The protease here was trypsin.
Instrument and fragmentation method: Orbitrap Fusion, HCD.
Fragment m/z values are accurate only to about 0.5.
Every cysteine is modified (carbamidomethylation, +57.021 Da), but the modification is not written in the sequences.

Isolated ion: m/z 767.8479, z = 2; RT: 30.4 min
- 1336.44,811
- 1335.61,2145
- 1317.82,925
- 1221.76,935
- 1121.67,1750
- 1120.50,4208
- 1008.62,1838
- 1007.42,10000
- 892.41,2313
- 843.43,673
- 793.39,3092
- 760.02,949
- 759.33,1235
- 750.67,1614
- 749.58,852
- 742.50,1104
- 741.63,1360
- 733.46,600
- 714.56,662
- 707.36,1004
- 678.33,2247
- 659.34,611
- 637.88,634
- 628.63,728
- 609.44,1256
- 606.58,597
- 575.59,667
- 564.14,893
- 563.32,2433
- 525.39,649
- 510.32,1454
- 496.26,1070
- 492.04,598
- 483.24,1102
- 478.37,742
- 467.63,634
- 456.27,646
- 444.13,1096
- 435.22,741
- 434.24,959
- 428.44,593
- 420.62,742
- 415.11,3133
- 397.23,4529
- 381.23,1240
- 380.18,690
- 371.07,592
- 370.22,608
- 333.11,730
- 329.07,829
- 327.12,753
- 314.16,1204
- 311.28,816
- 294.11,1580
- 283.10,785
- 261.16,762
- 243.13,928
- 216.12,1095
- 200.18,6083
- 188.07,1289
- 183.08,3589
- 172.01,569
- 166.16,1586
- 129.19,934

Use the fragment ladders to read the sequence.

Precursor m/z = 767.8479, charge = 2+, neutral mass = 1533.681 Da.

y ladder, read from the C-terminal end, beginning with water plus a proton (19.018):
y? 333.11: +314.09 = a gap that could be K/Q + W
y? 434.24: +101.13 = T
y? 563.32: +129.08 = E
y? 678.33: +115.01 = D
y? 793.39: +115.06 = D
y? 892.41: +99.02 = V
y? 1007.42: +115.01 = D
y? 1120.50: +113.08 = L/I
y? 1221.76: +101.26 = T
y? 1335.61: +113.85 = N
Gap between the last y ion and the whole peptide (MH+): 199.08 = a gap that could be A + K/Q

b ions in order from the N-terminus, measured from a proton (1.007):
b2 200.18: +199.17 = a gap that could be A + K/Q
b3 314.16: +113.98 = N
b4 415.11: +100.95 = T

These singly charged ions give only part of the sequence: [gap 199.17]NTLDVDDET[gap 314.09]. Each L may be isoleucine.

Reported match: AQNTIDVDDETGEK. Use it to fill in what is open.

The gap of 199.17 is AQ, calculated 199.096.
The gap of 314.09 is GEK, calculated 314.159.
The whole peptide comes to 1533.679 Da, against 1533.681 measured.

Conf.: almost certain, 99%
Peak annotations: 129.19 (y1-18), 172.01 (a2), 183.08 (b2-17), 200.18 (b2), 314.16 (b3), 333.11 (y3), 397.23 (b4-18 or y7(2+)), 415.11 (b4), 434.24 (y4), 510.32 (b5-18), 563.32 (y5), 564.14 (y5 M+1), 659.34 (y12-18(2+)), 678.33 (y6), 793.39 (y7), 892.41 (y8), 1007.42 (y9), 1008.62 (y9 M+1), 1120.50 (y10), 1121.67 (y10 M+1), 1221.76 (y11), 1335.61 (y12), 1336.44 (y12 M+1)